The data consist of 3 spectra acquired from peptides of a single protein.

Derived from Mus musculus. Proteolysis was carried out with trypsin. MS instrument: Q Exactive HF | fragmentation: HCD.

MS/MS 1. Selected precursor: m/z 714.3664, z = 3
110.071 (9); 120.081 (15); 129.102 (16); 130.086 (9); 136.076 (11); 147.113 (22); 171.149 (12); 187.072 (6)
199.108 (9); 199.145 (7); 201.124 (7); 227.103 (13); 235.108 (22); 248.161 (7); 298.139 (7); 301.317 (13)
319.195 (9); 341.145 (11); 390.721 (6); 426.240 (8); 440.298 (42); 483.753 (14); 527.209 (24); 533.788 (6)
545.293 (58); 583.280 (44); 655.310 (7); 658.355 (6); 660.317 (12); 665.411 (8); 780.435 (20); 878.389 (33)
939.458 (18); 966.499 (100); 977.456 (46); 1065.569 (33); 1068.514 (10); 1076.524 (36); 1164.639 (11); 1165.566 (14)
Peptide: GRIIPGADADVVVW(+31.99)DPEATK
How sure: high, 90%
Not ruled out: none
Identified fragments:
110.071 (9) = ?; 120.081 (15) = ?; 129.102 (16) = y1-H2O; 130.086 (9) = y1-NH3; 136.076 (11) = ?; 147.113 (22) = y1; 171.149 (12) = internal VV-CO; 187.072 (6) = internal AD
199.108 (9) = internal PE-CO; 199.145 (7) = internal VV; 201.124 (7) = ?; 227.103 (13) = internal PE; 235.108 (22) = ?; 248.161 (7) = y2; 298.139 (7) = internal PEA; 301.317 (13) = ?
319.195 (9) = y3; 341.145 (11) = internal PGAD; 390.721 (6) = b8++; 426.240 (8) = b9++; 440.298 (42) = b4; 483.753 (14) = b10++; 527.209 (24) = internal PGADAD; 533.788 (6) = ?
545.293 (58) = y5; 583.280 (44) = ?; 655.310 (7) = ?; 658.355 (6) = ?; 660.317 (12) = y6; 665.411 (8) = b7; 780.435 (20) = b8; 878.389 (33) = y7
939.458 (18) = ?; 966.499 (100) = b10; 977.456 (46) = y8; 1065.569 (33) = b11; 1068.514 (10) = ?; 1076.524 (36) = y9; 1164.639 (11) = b12; 1165.566 (14) = ?

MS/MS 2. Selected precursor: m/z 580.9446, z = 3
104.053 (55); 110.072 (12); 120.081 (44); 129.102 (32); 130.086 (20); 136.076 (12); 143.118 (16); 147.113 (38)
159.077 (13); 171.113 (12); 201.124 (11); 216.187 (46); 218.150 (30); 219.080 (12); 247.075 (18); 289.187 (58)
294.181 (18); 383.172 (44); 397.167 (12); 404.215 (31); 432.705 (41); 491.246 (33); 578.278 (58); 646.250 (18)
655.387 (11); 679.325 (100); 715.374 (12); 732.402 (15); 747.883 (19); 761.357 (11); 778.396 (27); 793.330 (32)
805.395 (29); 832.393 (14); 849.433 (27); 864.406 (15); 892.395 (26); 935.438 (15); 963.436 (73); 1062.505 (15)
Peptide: MDENRFVAVTSSN(+0.98)AAK
How sure: very high, 99%
Not ruled out: none
Identified fragments:
104.053 (55) = Imm-M; 110.072 (12) = ?; 120.081 (44) = Imm-F; 129.102 (32) = y1-H2O; 130.086 (20) = y1-NH3; 136.076 (12) = ?; 143.118 (16) = internal VA-CO; 147.113 (38) = y1
159.077 (13) = ?; 171.113 (12) = internal VA; 201.124 (11) = y2-NH3; 216.187 (46) = ?; 218.150 (30) = y2; 219.080 (12) = a2; 247.075 (18) = b2; 289.187 (58) = y3
294.181 (18) = ?; 383.172 (44) = ?; 397.167 (12) = b6++; 404.215 (31) = y4; 432.705 (41) = ?; 491.246 (33) = y5; 578.278 (58) = y6; 646.250 (18) = ?
655.387 (11) = ?; 679.325 (100) = y7; 715.374 (12) = ?; 732.402 (15) = ?; 747.883 (19) = y14++; 761.357 (11) = ?; 778.396 (27) = y8; 793.330 (32) = b6
805.395 (29) = y15++; 832.393 (14) = ?; 849.433 (27) = y9; 864.406 (15) = a7; 892.395 (26) = b7; 935.438 (15) = a8; 963.436 (73) = b8; 1062.505 (15) = b9

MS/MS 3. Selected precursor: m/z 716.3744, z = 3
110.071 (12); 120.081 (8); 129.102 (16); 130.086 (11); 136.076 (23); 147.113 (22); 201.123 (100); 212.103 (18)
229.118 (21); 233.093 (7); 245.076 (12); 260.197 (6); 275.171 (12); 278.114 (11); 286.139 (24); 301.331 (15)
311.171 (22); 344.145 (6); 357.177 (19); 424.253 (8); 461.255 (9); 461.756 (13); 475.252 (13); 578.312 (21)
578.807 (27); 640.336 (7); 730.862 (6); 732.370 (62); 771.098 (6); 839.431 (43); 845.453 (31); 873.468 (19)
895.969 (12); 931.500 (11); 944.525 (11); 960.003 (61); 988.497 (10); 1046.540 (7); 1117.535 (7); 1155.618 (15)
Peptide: DIGAIPRVHAEN(+0.98)GELVAEGAK
How sure: very high, 99%
Not ruled out: none
Identified fragments:
110.071 (12) = Imm-H; 120.081 (8) = ?; 129.102 (16) = y1-H2O; 130.086 (11) = y1-NH3; 136.076 (23) = ?; 147.113 (22) = y1; 201.123 (100) = a2; 212.103 (18) = ?
229.118 (21) = b2; 233.093 (7) = ?; 245.076 (12) = internal EN(+0.98); 260.197 (6) = ?; 275.171 (12) = y3; 278.114 (11) = ?; 286.139 (24) = b3; 301.331 (15) = ?
311.171 (22) = ?; 344.145 (6) = ?; 357.177 (19) = b4; 424.253 (8) = ?; 461.255 (9) = ?; 461.756 (13) = ?; 475.252 (13) = y5; 578.312 (21) = ?
578.807 (27) = ?; 640.336 (7) = y19+++; 730.862 (6) = b14++; 732.370 (62) = ?; 771.098 (6) = ?; 839.431 (43) = y16++; 845.453 (31) = ?; 873.468 (19) = y9
895.969 (12) = y17++; 931.500 (11) = y18++; 944.525 (11) = ?; 960.003 (61) = y19++; 988.497 (10) = y10; 1046.540 (7) = ?; 1117.535 (7) = y11; 1155.618 (15) = ?

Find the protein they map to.
Dihydropyrimidinase-related protein 5 (Dpysl5, Q9EQF6).

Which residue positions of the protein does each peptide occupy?
DIGAIPRVHAENGELVAEGAK (183-203), MDENRFVAVTSSNAAK (368-383), GRIIPGADADVVVWDPEATK (392-411).

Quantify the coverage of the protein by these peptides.
Together they cover 57 out of 564 residues (10%).